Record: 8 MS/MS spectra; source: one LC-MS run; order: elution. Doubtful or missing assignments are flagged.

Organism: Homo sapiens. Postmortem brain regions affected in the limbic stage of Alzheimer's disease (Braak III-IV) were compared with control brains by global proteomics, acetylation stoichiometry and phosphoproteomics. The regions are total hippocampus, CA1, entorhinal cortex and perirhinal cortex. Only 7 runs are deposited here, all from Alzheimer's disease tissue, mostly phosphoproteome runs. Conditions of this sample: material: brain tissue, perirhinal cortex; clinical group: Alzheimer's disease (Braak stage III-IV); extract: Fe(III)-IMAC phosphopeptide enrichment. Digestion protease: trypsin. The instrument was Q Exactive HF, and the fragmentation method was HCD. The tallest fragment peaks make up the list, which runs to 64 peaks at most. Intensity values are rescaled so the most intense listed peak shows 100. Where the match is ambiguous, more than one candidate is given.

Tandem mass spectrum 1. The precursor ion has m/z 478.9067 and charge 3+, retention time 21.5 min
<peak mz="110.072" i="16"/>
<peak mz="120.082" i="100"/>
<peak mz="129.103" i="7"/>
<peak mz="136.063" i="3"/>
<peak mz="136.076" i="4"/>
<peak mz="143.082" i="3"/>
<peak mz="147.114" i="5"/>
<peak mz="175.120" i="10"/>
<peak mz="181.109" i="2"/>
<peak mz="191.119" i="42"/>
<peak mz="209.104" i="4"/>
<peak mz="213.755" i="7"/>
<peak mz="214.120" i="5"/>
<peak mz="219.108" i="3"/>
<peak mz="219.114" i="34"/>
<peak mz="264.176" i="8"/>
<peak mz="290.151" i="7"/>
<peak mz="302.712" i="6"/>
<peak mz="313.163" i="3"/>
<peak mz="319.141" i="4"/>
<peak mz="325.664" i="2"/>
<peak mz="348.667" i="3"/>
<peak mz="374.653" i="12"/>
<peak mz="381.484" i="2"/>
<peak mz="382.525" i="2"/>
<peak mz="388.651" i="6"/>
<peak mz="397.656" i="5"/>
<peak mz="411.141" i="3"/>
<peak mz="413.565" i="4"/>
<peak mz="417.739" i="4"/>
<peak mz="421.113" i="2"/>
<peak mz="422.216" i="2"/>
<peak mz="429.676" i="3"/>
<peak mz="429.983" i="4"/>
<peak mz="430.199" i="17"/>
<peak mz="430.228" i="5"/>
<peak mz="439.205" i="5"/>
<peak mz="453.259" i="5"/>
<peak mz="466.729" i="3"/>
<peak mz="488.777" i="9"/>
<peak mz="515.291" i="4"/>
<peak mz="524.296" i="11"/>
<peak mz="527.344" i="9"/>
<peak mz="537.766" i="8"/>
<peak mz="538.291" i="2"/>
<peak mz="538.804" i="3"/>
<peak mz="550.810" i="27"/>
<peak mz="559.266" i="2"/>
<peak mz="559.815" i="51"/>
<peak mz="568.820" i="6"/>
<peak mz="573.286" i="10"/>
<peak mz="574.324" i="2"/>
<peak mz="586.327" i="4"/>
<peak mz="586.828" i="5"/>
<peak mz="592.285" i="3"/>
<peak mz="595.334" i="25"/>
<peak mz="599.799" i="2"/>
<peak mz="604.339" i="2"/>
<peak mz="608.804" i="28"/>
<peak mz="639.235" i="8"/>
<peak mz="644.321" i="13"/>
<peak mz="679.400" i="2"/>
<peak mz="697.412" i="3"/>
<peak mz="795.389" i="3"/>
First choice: FAAAAAHST[Phospho]PVRR (confidence 0.55); else FAAAAAHS[Phospho]TPVRR (confidence 0.40)
From protein: Band 4.1-like protein 3 (EPB41L3, Q9Y2J2)
Peak annotations (first sequence): Imm-H (110.072) | Imm-F (120.082) | int. AA (143.082) | y1 (175.120) | int. AH-CO (181.109) | a2 (191.119) | int. AH (209.104) | int. AAA (214.120) | b2 (219.114) | y4^2 (264.176) | b3 (290.151) | y10^3 (382.525) | y7-H3PO4^2 (417.739) | y8-H3PO4^2 (453.259) | y7^2 (466.729) | y9-H3PO4^2 (488.777) | y10-H3PO4^2 (524.296) | y4 (527.344) | y9^2 (537.766) | y11-H3PO4^2 (559.815) | y10^2 (573.286) | y12-H3PO4^2 (595.334) | y11-H2O^2 (599.799) | y11^2 (608.804) | y12^2 (644.321) | y6-H3PO4 (697.412) | y6 (795.389)

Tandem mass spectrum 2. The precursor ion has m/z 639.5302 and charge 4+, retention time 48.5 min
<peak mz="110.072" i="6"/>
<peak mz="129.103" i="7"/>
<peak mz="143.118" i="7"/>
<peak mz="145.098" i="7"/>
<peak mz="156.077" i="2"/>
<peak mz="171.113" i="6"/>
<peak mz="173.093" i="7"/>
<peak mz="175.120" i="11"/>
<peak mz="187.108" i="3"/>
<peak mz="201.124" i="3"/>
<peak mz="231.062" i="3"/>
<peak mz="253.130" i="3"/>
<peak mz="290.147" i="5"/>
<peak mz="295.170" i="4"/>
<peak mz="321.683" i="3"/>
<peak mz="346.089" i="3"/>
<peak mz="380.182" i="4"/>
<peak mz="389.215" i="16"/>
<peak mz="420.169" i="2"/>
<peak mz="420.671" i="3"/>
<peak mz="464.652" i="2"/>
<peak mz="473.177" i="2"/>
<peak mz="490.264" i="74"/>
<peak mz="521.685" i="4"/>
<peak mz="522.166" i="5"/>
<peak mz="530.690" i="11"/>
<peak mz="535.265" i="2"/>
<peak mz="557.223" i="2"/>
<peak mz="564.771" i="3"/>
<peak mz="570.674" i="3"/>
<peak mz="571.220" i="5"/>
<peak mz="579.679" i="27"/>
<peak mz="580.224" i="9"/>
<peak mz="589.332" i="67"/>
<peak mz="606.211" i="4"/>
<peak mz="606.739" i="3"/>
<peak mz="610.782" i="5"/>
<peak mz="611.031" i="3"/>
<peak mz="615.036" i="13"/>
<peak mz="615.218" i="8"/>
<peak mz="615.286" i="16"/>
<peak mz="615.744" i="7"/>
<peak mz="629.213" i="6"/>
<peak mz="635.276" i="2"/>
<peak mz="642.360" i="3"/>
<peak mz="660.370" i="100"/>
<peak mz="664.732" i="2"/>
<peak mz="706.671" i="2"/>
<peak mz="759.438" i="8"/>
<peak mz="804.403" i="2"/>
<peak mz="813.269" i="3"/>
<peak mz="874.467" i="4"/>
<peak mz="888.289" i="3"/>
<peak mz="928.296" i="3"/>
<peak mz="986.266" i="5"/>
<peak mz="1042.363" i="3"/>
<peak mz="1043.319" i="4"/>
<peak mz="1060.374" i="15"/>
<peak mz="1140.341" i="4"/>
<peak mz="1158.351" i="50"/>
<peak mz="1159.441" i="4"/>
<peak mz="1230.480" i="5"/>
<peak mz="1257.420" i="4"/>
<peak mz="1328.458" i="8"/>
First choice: unidentified

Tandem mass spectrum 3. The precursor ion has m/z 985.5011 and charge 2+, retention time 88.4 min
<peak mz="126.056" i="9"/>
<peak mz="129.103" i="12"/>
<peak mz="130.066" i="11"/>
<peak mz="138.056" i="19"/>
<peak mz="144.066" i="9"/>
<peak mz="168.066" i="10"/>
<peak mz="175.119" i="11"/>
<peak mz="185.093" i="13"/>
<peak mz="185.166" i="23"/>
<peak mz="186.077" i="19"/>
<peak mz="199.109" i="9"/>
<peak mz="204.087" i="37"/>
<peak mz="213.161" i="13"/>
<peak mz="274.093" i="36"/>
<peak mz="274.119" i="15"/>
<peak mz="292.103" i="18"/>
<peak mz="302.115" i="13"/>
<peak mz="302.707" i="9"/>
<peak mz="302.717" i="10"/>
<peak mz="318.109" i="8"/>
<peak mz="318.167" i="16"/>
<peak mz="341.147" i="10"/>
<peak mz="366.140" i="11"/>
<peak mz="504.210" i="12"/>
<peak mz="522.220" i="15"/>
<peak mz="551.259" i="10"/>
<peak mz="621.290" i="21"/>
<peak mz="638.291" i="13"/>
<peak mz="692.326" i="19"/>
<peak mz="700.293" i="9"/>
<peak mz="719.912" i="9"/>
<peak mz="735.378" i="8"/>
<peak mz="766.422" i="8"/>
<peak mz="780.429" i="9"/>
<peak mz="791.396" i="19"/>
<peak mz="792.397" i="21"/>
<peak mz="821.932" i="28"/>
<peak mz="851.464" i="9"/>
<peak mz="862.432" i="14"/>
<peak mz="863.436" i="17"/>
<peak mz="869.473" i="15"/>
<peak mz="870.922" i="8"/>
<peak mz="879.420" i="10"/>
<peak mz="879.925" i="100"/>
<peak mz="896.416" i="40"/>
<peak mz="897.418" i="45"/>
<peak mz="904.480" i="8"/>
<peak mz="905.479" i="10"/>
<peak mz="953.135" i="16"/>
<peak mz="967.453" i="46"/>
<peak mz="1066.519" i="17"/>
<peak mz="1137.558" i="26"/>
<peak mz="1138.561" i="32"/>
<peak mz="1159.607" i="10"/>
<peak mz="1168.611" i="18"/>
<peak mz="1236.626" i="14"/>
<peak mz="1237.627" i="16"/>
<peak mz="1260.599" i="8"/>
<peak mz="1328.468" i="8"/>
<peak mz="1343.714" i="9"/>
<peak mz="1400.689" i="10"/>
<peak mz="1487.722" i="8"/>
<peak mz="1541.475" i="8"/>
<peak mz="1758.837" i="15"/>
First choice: LVPSSSYVAVAPVKSS[Phospho]PTT (confidence 0.80); else LVPSSSYVAVAPVKS[Phospho]SPTT (confidence 0.05)
Peak annotations (first sequence): a2 (185.166) | b2 (213.161) | y3 (318.167) | int. PSSSY (522.220) | int. PSSSYV (621.290) | y6 (700.293) | y9-H3PO4 (869.473) | y17^2 (879.420) | y8 (896.416) | y8 isotope (897.418) | b9 (904.480) | y9 (967.453) | y10 (1066.519) | y11 (1137.558) | y11 isotope (1138.561) | y12 (1236.626) | y12 isotope (1237.627)

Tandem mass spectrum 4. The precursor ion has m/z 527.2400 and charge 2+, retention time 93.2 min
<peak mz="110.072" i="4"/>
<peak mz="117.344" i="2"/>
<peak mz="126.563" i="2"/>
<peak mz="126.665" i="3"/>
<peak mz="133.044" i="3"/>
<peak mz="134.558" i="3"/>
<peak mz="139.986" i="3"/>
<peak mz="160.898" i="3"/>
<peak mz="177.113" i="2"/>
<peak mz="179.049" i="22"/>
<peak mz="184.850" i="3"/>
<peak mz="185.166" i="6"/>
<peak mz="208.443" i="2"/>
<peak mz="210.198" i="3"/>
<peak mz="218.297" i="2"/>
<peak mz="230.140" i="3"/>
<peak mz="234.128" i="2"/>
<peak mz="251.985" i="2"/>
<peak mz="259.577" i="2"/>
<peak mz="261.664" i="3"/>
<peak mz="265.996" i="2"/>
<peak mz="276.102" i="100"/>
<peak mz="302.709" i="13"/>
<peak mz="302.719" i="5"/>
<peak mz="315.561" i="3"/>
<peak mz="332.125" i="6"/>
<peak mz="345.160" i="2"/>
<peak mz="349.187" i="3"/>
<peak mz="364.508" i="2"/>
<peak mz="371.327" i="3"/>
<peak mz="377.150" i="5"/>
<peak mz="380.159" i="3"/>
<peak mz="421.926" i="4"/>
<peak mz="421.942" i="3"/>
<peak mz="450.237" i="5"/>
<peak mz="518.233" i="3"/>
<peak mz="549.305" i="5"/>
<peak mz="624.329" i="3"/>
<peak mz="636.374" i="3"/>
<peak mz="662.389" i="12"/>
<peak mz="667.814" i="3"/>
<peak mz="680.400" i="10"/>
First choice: LVS[Phospho]PSLTPC[Carbamidomethyl] (confidence 0.90); else LVSPS[Phospho]LTPC[Carbamidomethyl] (confidence 0.05)
Modified residues: phosphorylation on S3 and carbamidomethylation on C9; Precursor error: +3.9 ppm; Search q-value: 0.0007; From protein: PDZ domain-containing protein 2 (PDZD2, O15018)
Peak annotations (first sequence): Imm-C(cam) (133.044) | y1 (179.049) | a2 (185.166) | y2 (276.102) | y3 (377.150) | b3 (380.159) | prec-H2O^2 (518.233) | b7-H3PO4 (680.400)

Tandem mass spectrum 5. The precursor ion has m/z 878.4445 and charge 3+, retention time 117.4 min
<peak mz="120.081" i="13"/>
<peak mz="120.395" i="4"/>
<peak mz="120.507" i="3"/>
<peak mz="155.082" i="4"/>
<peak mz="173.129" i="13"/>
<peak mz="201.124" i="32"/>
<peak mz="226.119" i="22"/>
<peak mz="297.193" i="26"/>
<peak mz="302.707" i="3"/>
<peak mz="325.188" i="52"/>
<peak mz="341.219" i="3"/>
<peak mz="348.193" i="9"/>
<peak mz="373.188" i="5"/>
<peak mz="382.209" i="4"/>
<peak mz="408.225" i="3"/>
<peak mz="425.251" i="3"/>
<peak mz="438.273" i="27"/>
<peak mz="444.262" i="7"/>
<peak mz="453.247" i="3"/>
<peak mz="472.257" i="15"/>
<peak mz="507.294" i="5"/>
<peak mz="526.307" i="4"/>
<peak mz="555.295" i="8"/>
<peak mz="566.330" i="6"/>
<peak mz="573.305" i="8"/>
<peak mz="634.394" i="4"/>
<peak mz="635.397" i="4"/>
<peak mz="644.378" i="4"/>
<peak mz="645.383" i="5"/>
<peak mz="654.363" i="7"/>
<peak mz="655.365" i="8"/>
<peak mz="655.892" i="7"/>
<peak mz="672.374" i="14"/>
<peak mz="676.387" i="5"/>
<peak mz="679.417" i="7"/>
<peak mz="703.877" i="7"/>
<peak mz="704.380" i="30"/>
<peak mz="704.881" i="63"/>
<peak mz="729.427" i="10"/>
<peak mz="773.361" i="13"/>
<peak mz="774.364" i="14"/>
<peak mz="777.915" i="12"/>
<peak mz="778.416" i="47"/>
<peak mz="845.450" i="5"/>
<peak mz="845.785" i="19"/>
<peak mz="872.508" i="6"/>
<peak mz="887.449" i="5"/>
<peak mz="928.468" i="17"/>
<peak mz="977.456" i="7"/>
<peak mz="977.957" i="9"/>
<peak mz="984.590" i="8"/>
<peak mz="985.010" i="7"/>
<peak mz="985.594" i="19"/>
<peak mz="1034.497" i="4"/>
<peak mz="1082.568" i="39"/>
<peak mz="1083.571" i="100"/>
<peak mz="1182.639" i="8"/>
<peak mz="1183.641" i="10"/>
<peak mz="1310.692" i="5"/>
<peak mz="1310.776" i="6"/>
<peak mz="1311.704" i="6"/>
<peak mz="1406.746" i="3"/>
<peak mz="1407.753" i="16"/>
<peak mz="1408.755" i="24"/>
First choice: APGGGLILPGSLTASLEC[Carbamidomethyl]VKEET[Phospho]PR isolated at M+1 (confidence 0.55)
Peak annotations: b3 (226.119) | a6 (425.251) | b6 (453.247) | b7 (566.330) | b8 (679.417) | prec-H3PO4^3 (845.450) | prec-H3PO4^3 isotope (845.785) | y17-H3PO4^2 (928.468) | y17^2 (977.456) | y17^2 isotope (977.957) | y18-H3PO4^2 (985.010)

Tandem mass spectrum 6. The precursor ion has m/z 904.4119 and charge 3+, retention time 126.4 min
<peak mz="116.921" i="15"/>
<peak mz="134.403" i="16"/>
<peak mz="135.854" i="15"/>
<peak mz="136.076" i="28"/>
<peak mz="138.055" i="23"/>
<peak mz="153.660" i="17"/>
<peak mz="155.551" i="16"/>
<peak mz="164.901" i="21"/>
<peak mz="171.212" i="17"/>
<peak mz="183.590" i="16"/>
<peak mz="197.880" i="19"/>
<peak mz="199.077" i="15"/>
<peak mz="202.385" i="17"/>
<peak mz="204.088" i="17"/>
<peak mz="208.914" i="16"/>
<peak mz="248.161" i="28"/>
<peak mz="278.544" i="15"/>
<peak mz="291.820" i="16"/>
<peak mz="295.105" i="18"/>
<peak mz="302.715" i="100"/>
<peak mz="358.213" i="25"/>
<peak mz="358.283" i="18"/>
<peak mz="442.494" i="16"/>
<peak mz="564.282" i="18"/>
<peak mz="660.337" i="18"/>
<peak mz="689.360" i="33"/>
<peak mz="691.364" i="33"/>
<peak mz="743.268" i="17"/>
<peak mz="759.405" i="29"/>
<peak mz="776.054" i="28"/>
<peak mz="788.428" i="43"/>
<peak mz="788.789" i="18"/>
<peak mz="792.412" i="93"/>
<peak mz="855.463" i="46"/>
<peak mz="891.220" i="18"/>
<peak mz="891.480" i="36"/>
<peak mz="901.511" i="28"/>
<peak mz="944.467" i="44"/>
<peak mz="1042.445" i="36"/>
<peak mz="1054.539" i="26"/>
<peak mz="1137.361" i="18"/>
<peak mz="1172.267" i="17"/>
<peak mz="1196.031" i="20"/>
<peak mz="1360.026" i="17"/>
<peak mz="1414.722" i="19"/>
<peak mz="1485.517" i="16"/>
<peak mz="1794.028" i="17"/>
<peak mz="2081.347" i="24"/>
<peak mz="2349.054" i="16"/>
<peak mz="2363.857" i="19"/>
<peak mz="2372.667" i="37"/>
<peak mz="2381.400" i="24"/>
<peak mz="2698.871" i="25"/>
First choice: TSNPFLVAAQDS[Phospho]ETDYVTTDNLTK isolated at M+1 (confidence 0.50); else TSNPFLVAAQDSET[Phospho]DYVTTDNLTK isolated at M+1 (confidence 0.40)
From protein: Reticulon-4 (RTN4, Q9NQC3)
Peak annotations (first sequence): Imm-Y (136.076) | y2 (248.161) | int. PFL (358.213) | b6 (660.337) | y6 (691.364) | b7 (759.405) | y7 (792.412) | y8 (891.480) | y9 (1054.539) | y21-NH3^2 (1196.031)

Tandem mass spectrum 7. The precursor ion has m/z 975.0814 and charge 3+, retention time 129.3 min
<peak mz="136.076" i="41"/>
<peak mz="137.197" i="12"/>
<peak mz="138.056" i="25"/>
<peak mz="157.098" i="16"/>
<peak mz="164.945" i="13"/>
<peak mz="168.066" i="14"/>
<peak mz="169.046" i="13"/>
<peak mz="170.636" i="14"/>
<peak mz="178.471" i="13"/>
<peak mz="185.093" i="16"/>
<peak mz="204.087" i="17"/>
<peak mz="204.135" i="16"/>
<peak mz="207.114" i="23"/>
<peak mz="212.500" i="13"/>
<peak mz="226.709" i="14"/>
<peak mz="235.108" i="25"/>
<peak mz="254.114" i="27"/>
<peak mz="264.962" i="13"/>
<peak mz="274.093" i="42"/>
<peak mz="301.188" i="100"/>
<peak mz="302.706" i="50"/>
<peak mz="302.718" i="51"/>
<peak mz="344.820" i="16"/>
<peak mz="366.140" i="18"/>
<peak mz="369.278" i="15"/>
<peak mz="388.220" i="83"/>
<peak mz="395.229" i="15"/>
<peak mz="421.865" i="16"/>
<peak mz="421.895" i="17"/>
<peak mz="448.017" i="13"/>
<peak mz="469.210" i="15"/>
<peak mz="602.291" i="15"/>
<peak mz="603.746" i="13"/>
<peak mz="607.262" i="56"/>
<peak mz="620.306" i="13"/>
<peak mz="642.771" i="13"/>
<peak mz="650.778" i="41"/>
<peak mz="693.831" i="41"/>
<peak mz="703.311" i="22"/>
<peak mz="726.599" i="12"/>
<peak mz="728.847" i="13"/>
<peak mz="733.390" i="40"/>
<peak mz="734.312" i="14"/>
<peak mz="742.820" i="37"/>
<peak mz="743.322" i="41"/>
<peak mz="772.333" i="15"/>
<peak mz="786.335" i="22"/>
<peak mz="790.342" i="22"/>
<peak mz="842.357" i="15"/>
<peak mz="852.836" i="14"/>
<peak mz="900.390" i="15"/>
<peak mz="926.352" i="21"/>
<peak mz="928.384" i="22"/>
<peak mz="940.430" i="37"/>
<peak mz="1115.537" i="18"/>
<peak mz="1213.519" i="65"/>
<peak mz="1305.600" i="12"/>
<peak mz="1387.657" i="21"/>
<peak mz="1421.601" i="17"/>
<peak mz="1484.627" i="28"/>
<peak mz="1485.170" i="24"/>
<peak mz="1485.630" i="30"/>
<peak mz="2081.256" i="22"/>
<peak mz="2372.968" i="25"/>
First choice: AYSYFASSS[Phospho]PPLSPSSPSES[Phospho]PTFSPGK isolated at M+1 (confidence 0.70); else AYSYFASS[Phospho]SPPLSPSSPSES[Phospho]PTFSPGK isolated at M+1 (confidence 0.10); else AYSYFASSSPPLS[Phospho]PSSPSES[Phospho]PTFSPGK isolated at M+1 (confidence 0.05)
From protein: Protein bassoon (BSN, Q9UPA5)
Peak annotations (first sequence): Imm-Y (136.076) | int. SP-CO (157.098) | int. SP (185.093) | y2 (204.135) | a2 (207.114) | b2 (235.108) | y3 (301.188) | y4 (388.220) | int. PPLS (395.229) | int. SYFA (469.210) | y11^2 (607.262) | y12^2 (650.778) | y14-H3PO4^2 (693.831) | b6 (703.311) | y7 (733.390) | y14-NH3^2 (734.312) | y14^2 (742.820) | y14^2 isotope (743.322) | b7-H2O (772.333) | y15^2 (786.335) | b7 (790.342) | y8 (900.390) | y11-H3PO4 (1115.537) | y11 (1213.519) | y14 (1484.627) | y14 isotope (1485.630)

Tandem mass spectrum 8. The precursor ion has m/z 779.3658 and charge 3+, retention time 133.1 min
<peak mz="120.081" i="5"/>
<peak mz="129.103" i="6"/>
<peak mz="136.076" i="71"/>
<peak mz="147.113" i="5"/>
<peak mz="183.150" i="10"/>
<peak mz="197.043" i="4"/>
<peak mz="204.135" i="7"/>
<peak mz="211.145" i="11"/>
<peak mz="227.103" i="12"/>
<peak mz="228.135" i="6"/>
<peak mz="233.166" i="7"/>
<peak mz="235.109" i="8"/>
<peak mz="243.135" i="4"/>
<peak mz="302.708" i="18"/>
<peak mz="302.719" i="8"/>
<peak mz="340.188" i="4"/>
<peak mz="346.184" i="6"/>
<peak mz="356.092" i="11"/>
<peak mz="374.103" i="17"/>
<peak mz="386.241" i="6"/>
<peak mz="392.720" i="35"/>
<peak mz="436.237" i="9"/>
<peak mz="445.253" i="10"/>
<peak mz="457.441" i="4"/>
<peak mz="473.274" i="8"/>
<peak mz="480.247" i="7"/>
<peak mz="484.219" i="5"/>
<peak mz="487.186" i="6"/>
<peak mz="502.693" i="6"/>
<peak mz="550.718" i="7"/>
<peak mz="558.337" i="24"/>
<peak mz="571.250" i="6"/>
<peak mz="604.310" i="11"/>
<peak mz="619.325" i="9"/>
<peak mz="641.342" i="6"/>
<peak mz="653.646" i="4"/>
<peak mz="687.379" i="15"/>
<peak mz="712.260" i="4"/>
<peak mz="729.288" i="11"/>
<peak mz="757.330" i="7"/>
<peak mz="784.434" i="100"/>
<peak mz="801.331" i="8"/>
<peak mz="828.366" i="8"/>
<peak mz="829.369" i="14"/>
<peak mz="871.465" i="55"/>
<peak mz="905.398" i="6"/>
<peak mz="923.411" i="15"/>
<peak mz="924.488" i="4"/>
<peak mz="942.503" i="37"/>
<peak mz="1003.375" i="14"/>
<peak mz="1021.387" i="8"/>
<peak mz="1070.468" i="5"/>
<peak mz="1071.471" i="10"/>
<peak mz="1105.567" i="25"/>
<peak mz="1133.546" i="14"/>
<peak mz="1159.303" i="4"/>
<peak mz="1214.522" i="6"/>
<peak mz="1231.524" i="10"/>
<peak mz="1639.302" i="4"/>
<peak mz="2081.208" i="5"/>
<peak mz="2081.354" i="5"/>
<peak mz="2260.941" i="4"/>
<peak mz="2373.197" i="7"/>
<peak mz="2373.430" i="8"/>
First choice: FLQT[Phospho]FC[Carbamidomethyl]GSPLYASPEIVNGR (confidence 0.65); else FLQTFC[Carbamidomethyl]GS[Phospho]PLYASPEIVNGR (confidence 0.35)
From protein: NUAK family SNF1-like kinase 1 (NUAK1, O60285)
Peak annotations (first sequence): Imm-F (120.081) | Imm-Y (136.076) | int. PL-CO (183.150) | int. PL (211.145) | int. PE (227.103) | a2 (233.166) | int. YA (235.109) | int. EI (243.135) | int. PEI (340.188) | y3 (346.184) | y7^2 (392.720) | y8^2 (436.237) | y4 (445.253) | y5 (558.337) | b5-H3PO4 (619.325) | y6 (687.379) | y7 (784.434) | y8 (871.465) | b8-H3PO4 (923.411) | y9-H2O (924.488) | y9 (942.503) | b8-H2O (1003.375) | b8 (1021.387) | y10 (1105.567) | b10-H3PO4 (1133.546) | b10 (1231.524)